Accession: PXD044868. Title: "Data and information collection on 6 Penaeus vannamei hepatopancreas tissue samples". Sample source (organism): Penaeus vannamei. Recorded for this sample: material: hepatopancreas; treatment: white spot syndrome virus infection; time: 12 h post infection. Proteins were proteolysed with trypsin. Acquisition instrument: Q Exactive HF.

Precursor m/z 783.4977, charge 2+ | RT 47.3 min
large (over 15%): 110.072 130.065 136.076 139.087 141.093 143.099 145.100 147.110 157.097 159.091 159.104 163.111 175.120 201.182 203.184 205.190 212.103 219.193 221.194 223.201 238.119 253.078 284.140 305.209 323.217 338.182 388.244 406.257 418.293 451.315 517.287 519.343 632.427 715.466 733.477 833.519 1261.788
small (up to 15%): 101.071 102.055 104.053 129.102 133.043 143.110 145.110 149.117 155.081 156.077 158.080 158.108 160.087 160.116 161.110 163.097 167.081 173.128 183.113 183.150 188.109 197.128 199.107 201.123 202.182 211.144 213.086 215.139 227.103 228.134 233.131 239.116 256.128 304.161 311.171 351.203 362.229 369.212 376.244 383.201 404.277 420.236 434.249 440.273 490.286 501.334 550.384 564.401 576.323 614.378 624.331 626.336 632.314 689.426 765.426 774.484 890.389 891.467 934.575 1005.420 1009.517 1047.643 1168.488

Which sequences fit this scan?
[iTRAQ8plex]-TILTPWVK[iTRAQ8plex]
Conf.: 98%

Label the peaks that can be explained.
159.091 imm(W), 406.257 b1, 451.315 y1, 501.334 b2-18, 519.343 b2, 550.384 y2, 632.427 b3, 715.466 b4-18, 733.477 b4, 774.484 precursor-18^2, 833.519 y4, 934.575 y5, 1047.643 y6